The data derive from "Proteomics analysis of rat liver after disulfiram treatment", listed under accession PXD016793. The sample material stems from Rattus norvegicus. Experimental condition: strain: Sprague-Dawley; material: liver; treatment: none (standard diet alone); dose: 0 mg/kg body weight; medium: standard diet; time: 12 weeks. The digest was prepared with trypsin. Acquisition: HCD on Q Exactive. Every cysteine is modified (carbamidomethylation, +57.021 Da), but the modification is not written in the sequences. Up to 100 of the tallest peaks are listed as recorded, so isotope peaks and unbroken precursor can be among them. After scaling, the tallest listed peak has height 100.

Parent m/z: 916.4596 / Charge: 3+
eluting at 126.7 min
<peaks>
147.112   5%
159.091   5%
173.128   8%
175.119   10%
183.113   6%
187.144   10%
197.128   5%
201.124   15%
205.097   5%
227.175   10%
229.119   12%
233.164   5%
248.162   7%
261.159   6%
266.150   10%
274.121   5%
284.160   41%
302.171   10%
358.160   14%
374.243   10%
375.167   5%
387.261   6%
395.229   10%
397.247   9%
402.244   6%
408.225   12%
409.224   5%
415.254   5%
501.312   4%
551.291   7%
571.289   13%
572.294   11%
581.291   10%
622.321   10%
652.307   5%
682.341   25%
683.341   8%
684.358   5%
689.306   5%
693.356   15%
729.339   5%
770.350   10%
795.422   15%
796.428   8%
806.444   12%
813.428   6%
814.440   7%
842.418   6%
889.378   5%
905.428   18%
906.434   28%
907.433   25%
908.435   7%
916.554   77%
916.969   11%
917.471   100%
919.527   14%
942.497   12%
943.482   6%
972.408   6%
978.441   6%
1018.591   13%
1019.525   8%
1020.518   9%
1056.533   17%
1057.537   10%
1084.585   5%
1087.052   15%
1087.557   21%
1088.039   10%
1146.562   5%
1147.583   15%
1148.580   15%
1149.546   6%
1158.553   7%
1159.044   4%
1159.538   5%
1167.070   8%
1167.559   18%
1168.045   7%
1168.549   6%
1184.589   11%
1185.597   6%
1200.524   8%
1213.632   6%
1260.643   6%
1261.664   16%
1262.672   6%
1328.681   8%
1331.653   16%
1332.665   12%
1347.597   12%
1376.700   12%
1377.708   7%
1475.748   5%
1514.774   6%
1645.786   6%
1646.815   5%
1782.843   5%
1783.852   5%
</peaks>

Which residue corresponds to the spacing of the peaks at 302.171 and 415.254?
It works out to 113.083, which fits leucine or isoleucine (L/I) (residue mass 113.084).

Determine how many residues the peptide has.
24 residues.

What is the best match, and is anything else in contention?
  LSTICPGHVHSNIFQNFITGEFTK	0.99

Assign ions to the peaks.
147.112  y1
173.128  a2
183.113  b2-H2O
201.124  b2
248.162  y2
284.160  b3-H2O
302.171  b3
375.167  internal-TIC
387.261  a4
395.229  y3
397.247  b4-H2O
415.254  b4
581.291  y5
652.307  b12++
682.341  y6
683.341  y6 isotope
795.422  y7
796.428  y7 isotope
942.497  y8
1056.533  y9
1057.537  y9 isotope
1087.052  y19++
1087.557  y19++ isotope
1158.553  y20-NH3++
1167.070  y20++
1167.559  y10-NH3
1184.589  y10
1185.597  y10 isotope
1331.653  y11
1332.665  y11 isotope